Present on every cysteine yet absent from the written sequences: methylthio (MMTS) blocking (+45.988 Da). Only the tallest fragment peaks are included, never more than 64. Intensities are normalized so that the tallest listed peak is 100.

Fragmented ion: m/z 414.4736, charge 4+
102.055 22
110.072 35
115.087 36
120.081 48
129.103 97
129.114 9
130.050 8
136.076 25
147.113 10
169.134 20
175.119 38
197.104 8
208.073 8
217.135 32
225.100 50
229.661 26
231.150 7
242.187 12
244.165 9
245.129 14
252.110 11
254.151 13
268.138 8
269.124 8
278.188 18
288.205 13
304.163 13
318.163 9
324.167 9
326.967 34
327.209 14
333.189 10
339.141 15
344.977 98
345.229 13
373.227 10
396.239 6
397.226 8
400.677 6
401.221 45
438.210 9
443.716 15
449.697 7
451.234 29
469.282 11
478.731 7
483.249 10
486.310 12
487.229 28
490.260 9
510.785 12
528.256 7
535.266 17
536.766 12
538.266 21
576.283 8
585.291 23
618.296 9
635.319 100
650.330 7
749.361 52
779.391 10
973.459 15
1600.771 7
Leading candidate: LKPFPVSHNPSFER [high, 99%]
PTMs: none | Calculated mass: 1653.8627 Da | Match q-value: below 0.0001 | From protein: UDP-N-acetylglucosamine transferase subunit ALG13 (ALG13, P53178) | Protein's organism: Saccharomyces cerevisiae | Neutral mass: 1653.865 Da
Fragment ions:
175.119  y1
304.163  y2
451.234  y3
538.266  y4
635.319  y5
318.163  y5^2+
749.361  y6
443.716  y7^2+
973.459  y8
487.229  y8^2+
536.766  y9^2+
585.291  y10^2+
242.187  b2
486.310  b4
510.785  b9^2+
618.296  y5-NH3
528.256  y9-NH3^2+
576.283  y10-H2O^2+
469.282  b4-NH3
324.167  int(VSH)
339.141  int(SHN)
373.227  int(KPF)
438.210  int(VSHN)
535.266  int(PVSHN)
102.055  imm(E)
110.072  imm(H)
120.081  imm(F)
129.114  imm(R)

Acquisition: Biological source: Saccharomyces cerevisiae. Recorded for this sample: material: mitochondria; method: Orbitrap Exploris 480, DDA positive mode. Enzyme used for proteolysis: trypsin.